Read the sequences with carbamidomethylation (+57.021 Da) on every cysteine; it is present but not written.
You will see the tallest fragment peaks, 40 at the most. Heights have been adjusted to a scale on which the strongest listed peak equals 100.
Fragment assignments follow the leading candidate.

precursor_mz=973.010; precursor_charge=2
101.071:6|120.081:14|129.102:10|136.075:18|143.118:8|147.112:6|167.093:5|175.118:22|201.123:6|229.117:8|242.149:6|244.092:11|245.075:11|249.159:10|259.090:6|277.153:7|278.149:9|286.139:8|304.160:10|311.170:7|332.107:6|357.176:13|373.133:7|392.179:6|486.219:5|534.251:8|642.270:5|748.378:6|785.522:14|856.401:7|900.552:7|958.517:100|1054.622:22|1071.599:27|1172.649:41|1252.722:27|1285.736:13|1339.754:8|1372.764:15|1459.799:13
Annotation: 175.118 is y1; 304.160 is y2; 534.251 is y4; 748.378 is y6; 958.517 is y8; 1071.599 is y9; 1172.649 is y10; 1285.736 is y11; 1372.764 is y12; 1459.799 is y13; 242.149 is b3; 357.176 is b4; 486.219 is b5; 642.270 is b7-H2O; 856.401 is b9-H2O; 101.071 is a2; 201.123 is int SL; 229.117 is int ID; 245.075 is int DE; 259.090 is int EE; 286.139 is int GID; 332.107 is int DES
Rank 1: AGIDESSLTLPLTLTEER, probability 99%
Elemental formula: C83H141N21O32; Calculated monoisotopic mass: 1944.0052 Da; Explained intensity: 64%; Cleavages seen: 12 of 17; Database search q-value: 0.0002; Measured neutral mass: 1944.005 Da; Residues whose order the peaks leave open: A1-I3, P11-L12, T13-L14, T15-E16

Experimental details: The proteins were cleaved with trypsin. The mass spectrometer used was Q Exactive HF, with HCD as the fragmentation method.